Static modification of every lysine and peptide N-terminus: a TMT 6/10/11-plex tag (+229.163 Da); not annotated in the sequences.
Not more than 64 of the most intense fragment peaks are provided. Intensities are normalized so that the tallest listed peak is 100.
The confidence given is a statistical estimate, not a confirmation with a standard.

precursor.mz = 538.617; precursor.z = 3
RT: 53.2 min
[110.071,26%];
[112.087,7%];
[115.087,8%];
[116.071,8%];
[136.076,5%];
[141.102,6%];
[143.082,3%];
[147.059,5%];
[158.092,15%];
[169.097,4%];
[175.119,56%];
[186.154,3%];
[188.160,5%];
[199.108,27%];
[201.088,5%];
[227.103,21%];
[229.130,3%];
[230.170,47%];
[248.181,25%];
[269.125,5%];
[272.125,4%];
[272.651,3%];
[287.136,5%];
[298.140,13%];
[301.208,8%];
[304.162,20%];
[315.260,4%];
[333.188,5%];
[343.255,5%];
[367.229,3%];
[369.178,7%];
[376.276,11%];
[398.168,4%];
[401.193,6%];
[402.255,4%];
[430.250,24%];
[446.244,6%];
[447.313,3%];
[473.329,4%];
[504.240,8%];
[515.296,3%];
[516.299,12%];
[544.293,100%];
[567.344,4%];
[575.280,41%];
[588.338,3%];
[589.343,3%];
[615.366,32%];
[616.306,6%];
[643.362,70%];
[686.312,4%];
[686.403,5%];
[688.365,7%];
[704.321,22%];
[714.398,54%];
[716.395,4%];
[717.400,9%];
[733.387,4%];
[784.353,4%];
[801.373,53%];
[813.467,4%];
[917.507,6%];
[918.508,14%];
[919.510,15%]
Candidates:
1) AENVAVPEAAEER - 99%
Mods: only the fixed ones; Formula: C65[13C]4H113N18[15N]O25; Explained intensity: 75%; From protein: Eukaryotic translation initiation factor 3 subunit B (EIF3B, P55884); Location: 4-16; Organism: Homo sapiens; Measured neutral mass: 1612.829 Da; Residues the ladder does not order: A10-E11
Assignments: 175.119 is y1; 304.162 is y2; 504.240 is y4; 575.280 is y5; 704.321 is y6; 801.373 is y7; 401.193 is y7^2; 301.208 is b1; 430.250 is b2; 544.293 is b3; 643.362 is b4; 714.398 is b5; 813.467 is b6; 158.092 is y1-17; 287.136 is y2-17; 686.312 is y6-18; 784.353 is y7-17; 402.255 is a2; 516.299 is a3; 615.366 is a4; 686.403 is a5; 115.087 is internal-AA-28; 143.082 is internal-AA; 199.108 is internal-PE-28; 201.088 is internal-EA; 227.103 is internal-PE; 272.125 is internal-EAA; 298.140 is internal-PEA; 369.178 is internal-PEAA; 112.087 is imm(R-17); 230.170 is intact tag

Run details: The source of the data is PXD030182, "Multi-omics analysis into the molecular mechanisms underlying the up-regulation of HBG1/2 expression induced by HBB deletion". Derived from Homo sapiens. The study asks how homozygous knockout of HBB in the human erythroid progenitor cell line HUDEP2 leads to up-regulation of HBG1/2 (fetal globin). Wild-type and HBB-knockout cells (three biological replicates each) were compared by ATAC-seq, RNA-seq, TMT-labelled proteomics and TiO2-enriched phosphoproteomics. Sample conditions: strain: HUDEP2; material: cells; mixed conditions: wild type and HBB knockout. Enzymatic digestion was performed using trypsin. Measured on LTQ Orbitrap (HCD).